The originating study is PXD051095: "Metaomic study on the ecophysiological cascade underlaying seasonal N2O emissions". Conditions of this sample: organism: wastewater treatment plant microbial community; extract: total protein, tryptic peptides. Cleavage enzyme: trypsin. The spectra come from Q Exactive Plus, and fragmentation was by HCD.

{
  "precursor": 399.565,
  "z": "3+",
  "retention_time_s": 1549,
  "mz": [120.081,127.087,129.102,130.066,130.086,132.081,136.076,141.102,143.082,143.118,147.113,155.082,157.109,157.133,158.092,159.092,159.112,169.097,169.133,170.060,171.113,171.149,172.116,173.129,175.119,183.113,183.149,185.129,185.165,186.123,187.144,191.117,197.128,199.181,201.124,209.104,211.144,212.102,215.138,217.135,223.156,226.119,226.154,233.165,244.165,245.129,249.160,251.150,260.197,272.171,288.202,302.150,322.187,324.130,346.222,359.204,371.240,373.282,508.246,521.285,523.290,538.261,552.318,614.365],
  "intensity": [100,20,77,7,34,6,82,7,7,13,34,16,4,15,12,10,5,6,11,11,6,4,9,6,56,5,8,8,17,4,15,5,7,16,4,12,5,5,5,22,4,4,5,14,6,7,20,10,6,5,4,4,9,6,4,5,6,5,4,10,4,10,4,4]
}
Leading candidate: KGPFADAHLIK - fairly confident
Modifications: none
Formula: C56H89N15O14
Explained intensity: 35%
Bonds covered: 4 of 10
Precursor neutral mass: 1195.673 Da
Stretches of unproven order: K1-G2, P3-H8
Annotation: 147.11 = y1+, 260.20 = y2+, 373.28 = y3+, 187.14 = y3++, 186.12 = b2+, 129.10 = y1-H2O+, 130.09 = y1-NH3+, 169.10 = b2-NH3+, 302.15 = GPF internal, 322.19 = AHL internal, 324.13 = DAH internal, 120.08 = immonium F